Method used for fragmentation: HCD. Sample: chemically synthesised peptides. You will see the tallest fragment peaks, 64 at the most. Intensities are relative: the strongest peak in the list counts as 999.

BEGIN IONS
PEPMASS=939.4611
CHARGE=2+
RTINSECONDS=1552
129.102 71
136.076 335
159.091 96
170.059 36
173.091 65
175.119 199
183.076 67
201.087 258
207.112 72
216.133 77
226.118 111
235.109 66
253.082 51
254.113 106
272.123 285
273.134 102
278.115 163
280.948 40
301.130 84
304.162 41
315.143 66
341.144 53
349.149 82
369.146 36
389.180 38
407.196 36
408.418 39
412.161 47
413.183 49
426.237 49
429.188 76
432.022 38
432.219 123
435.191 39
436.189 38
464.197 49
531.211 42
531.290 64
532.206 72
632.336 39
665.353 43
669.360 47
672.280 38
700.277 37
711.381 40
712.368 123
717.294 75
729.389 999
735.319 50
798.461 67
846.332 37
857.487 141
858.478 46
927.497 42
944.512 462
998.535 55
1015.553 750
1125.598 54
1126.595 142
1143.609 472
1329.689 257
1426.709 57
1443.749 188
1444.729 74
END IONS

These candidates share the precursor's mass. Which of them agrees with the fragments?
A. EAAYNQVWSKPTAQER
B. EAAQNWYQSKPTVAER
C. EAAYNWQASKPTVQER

Answer: C (EAAYNWQASKPTVQER). Matching b and y ions: 9 for A, 5 for B and 17 for C.

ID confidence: confident, 99%
Peak identities:
- y(1), 175.119
- y(2), 304.162
- y(3), 432.219
- y(4), 531.290
- y(5), 632.336
- y(6), 729.389
- y(7), 857.487
- y(8), 944.512
- y(9), 1015.553
- y(10), 1143.609
- y(11), 1329.689
- y(11)^2, 665.353
- y(12), 1443.749
- b(2), 201.087
- b(3), 272.123
- b(4), 435.191
- b(6), 735.319
- y(6)-H2O, 711.381
- y(6)-NH3, 712.368
- y(8)-NH3, 927.497
- y(9)-NH3, 998.535
- y(10)-H2O, 1125.598
- y(10)-NH3, 1126.595
- y(12)-NH3, 1426.709
- b(2)-H2O, 183.076
- b(3)-H2O, 254.113
- b(5)-H2O, 531.211
- b(5)-NH3, 532.206
- b(6)-H2O, 717.294
- b(7)-NH3, 846.332
- a(2), 173.091
- a(4), 407.196
- internal AY-CO, 207.112
- internal SK, 216.133
- internal AY, 235.109
- internal NW-CO, 273.134
- internal YN, 278.115
- internal NW, 301.130
- internal WQ, 315.143
- internal AYN, 349.149
- internal PTVQ, 426.237
- internal NWQ, 429.188
- immonium Y, 136.076
- immonium W, 159.091